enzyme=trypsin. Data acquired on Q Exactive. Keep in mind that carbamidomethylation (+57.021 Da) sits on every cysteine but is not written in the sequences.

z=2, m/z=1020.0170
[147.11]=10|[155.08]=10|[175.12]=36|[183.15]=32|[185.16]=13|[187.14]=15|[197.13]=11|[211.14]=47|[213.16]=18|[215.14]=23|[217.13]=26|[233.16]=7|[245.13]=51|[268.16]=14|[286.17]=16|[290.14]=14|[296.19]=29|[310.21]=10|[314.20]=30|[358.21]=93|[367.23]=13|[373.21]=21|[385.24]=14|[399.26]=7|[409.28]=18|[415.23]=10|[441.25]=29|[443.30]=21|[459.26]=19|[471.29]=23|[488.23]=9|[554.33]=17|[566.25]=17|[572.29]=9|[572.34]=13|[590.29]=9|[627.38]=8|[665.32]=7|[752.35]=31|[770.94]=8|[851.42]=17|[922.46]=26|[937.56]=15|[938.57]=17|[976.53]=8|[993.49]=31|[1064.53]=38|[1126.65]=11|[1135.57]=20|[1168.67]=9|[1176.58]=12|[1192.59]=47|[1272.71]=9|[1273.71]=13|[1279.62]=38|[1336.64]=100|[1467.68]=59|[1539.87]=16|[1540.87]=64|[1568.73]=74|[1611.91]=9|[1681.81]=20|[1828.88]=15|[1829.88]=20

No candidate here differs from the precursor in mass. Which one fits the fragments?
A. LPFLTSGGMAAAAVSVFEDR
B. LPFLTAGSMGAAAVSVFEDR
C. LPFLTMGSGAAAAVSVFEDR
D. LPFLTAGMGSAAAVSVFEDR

Answer: C (LPFLTMGSGAAAAVSVFEDR).

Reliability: 99%
Labelled peaks:
175.12  y(1)
183.15  a(2)
187.14  internal LT-28
197.13  internal LT-18
211.14  b(2)
215.14  internal LT
217.13  internal PF-28
245.13  internal PF
268.16  internal VSV-18
286.17  internal VSV
290.14  y(2)
358.21  b(3)
443.30  a(4)
459.26  internal PFLT
471.29  b(4)
554.33  b(5)-18
566.25  y(4)
572.34  b(5)
590.29  internal PFLTM
665.32  y(5)
752.35  y(6)
851.42  y(7)
922.46  y(8)
993.49  y(9)
1064.53  y(10)
1135.57  y(11)
1192.59  y(12)
1279.62  y(13)
1336.64  y(14)
1467.68  y(15)
1568.73  y(16)
1681.81  y(17)
1828.88  y(18)
1829.88  y(18) 13C